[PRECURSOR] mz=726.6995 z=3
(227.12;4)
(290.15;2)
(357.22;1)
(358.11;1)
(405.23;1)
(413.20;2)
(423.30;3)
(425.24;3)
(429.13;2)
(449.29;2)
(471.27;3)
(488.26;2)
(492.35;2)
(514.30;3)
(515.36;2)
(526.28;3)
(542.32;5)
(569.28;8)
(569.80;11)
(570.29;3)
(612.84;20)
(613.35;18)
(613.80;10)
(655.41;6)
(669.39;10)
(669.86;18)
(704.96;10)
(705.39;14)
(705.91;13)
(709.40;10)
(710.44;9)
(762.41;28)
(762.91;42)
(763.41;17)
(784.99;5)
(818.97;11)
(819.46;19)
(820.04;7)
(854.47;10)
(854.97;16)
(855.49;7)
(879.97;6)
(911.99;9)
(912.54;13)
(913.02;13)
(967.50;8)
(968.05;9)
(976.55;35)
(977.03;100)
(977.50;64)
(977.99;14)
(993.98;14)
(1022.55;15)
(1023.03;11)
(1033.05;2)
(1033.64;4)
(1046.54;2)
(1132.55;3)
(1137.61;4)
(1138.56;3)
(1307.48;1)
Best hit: LLEDALDALSPWGAEGDHLR
Assignment confidence: 99%
Elemental formula: C96H148N26O32
Error: +0.6 ppm
Backbone bonds with an ion: 11 of 19
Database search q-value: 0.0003
Order not fixed by the main ion series: P11-D17, H18-R20
Peak annotations:
227.12,b_2
425.24,y_3
471.27,b_4
514.30,a_5
542.32,b_5
569.28,y_10(2+)
612.84,y_11(2+)
655.41,b_6
669.39,y_12(2+)
704.96,y_13(2+)
709.40,y_6-17
762.41,y_14(2+)
818.97,y_15(2+)
854.47,y_8 or y_16(2+)
911.99,y_17(2+)
967.50,y_18-18(2+)
976.55,y_18(2+)
1022.55,y_9-18
1033.05,y_19(2+)
1137.61,y_10

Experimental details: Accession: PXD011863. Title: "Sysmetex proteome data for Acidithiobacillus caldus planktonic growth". This one is from Acidithiobacillus caldus. Experimental condition: material: planktonic cells. The digesting enzyme was trypsin. What were the spectra measured on? LTQ Orbitrap Elite. Fragments were measured at unit resolution, so match them within 0.5 m/z.